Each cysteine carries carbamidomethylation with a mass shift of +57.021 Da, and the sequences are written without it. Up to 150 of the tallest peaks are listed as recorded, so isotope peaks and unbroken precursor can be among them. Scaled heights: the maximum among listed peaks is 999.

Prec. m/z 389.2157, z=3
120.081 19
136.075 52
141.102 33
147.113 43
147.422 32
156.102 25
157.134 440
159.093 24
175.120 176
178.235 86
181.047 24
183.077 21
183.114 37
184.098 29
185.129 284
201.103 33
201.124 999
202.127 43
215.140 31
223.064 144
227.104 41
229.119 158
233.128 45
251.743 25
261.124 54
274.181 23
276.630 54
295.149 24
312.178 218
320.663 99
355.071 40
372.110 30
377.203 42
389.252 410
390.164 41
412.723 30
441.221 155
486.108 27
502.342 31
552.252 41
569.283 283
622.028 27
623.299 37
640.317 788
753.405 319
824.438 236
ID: DLIALAQEHR [0.99]
PTMs: none
Chemical formula: C50H84N16O16
Precursor mass error: +0.1 ppm
Explained intensity: 75%
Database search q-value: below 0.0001
From protein: Ubiquinone biosynthesis O-methyltransferase, mitochondrial (LOC113497927, A0A7E5VZ26)
Protein positions: 129-138
Stretches of unproven order: D1-L2
Peak identities: 175.120 y1 +R; 312.178 y2 +H; 441.221 y3 +E; 569.283 y4 +Q; 640.317 y5 +A; 320.663 y5++; 753.405 y6 +L; 377.203 y6++; 824.438 y7 +A; 412.723 y7++; 229.119 b2 +DL; 295.149 y2-NH3; 552.252 y4-NH3; 276.630 y4-NH3++; 201.124 a2; 157.134 internal-IA-CO; 185.129 internal-IA; 202.127 a2 isotope

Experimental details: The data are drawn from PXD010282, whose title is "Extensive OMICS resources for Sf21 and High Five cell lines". The study's record names Spodoptera frugiperda and Trichoplusia ni. Sample details: strain: High Five; material: cells; extract: tryptic peptides, high pH reversed-phase prefractionated; method: MaxQuant Andromeda peak list, HCD FTMS. Proteolysis: trypsin. Note that fragments of known charge are reported as if singly charged.